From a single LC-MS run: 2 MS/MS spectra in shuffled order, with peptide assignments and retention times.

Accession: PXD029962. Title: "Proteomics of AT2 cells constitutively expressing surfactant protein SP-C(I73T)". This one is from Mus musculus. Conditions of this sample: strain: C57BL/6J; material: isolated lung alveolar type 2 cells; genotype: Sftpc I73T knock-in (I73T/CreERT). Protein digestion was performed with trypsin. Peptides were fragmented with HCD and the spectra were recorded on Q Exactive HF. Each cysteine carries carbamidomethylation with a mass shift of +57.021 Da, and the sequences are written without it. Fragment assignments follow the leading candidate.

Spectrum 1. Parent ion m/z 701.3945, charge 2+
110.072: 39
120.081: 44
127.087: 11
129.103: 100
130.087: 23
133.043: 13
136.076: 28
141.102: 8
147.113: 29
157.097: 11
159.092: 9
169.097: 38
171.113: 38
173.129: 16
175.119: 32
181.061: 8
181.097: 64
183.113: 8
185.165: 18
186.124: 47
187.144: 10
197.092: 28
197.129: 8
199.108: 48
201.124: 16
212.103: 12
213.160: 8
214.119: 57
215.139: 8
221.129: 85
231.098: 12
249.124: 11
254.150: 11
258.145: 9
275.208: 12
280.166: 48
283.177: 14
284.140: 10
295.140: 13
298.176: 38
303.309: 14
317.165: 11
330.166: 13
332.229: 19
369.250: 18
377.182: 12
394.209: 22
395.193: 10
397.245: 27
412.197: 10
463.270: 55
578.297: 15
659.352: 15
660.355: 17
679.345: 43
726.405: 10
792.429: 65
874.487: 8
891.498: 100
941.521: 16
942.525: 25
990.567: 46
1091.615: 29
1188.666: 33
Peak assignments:
y1 +K 147.11
y2 +K 275.21
y3 +G 332.23
y4 +M 463.27
y5 +D 578.30
y6 +T 679.35
y7 +L 792.43
y8 +V 891.50
y9 +V 990.57
y10 +T 1091.62
y11 +P 1188.67
b2 +VN 214.12
y1-H2O 129.10
y1-NH3 130.09
b2-NH3 197.09
b4-H2O 394.21
b4-NH3 395.19
a2 186.12
a3 283.18
internal PTV-H2O 280.17
internal PTV 298.18
internal MGK 317.17
internal LTD 330.17
internal PTVV 397.25
Peptide call: VNPTVVLTDMGKK, 99%
RT (min): 90.7

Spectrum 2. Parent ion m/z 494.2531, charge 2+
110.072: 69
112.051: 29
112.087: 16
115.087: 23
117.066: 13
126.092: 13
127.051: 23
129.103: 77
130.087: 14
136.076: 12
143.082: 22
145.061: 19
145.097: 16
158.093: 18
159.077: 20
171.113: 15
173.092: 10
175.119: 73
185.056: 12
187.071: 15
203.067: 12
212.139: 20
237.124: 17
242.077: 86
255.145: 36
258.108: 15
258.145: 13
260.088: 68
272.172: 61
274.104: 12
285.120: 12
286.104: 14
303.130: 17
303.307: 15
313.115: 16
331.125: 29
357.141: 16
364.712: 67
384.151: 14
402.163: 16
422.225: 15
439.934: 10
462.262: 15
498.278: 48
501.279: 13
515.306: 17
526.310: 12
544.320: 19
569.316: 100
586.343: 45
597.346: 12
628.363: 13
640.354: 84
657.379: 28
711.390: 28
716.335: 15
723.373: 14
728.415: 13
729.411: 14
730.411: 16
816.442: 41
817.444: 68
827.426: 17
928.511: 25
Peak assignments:
y1 +R 175.12
y2 +P 272.17
y4 +SR 515.31
y5 +A 586.34
y6 +A 657.38
y7 +A 728.42
y7 2+ 364.71
y8 2+ +D 422.23
b2 +GS 145.06
b3 +D 260.09
b4 +A 331.13
b5 +A 402.16
b8 +ASR 716.34
y1-NH3 158.09
y2-NH3 255.15
y4-NH3 498.28
y5-NH3 569.32
y6-NH3 640.35
y7-NH3 711.39
b2-H2O 127.05
b3-H2O 242.08
b4-H2O 313.12
b5-H2O 384.15
a2 117.07
a4 303.13
internal AA-CO 115.09
internal AA 143.08
internal AS 159.08
internal SD-H2O 185.06
internal DA 187.07
internal SD 203.07
internal DAA 258.11
internal SDA 274.10
imm(R-NH3) 112.09
Peptide call: GSDAAASRPR, 99%
RT (min): 6.3